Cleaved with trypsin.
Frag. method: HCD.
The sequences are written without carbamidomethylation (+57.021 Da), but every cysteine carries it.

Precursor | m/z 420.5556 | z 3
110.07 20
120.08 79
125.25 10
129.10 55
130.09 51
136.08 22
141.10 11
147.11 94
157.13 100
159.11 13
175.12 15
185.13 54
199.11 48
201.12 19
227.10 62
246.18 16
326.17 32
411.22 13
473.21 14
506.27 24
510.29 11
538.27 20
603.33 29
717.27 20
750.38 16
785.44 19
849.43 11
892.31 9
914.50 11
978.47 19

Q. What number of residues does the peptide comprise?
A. The peptide has 11 residues.

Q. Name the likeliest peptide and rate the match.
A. LAPEVM(+15.99)EDLVK, very strong

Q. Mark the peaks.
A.
157.13	a2
147.11	y1
227.10	int PE
129.10	y1-H2O
185.13	b2
130.09	y1-NH3
199.11	int PE-CO
326.17	int PEV
603.33	y5
506.27	y9-CH4SO 2+
538.27	y9 2+
978.47	y8
785.44	y7-CH4SO
750.38	y6
246.18	y2
411.22	b4
849.43	y7
510.29	b5

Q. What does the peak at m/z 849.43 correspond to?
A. m/z 849.43, ion y7, the last 7 residues (VMEDLVK), charge 1+.

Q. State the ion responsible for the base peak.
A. m/z 157.13 is assigned as a2, that is, the first 2 residues (LA), charge 1+, minus CO.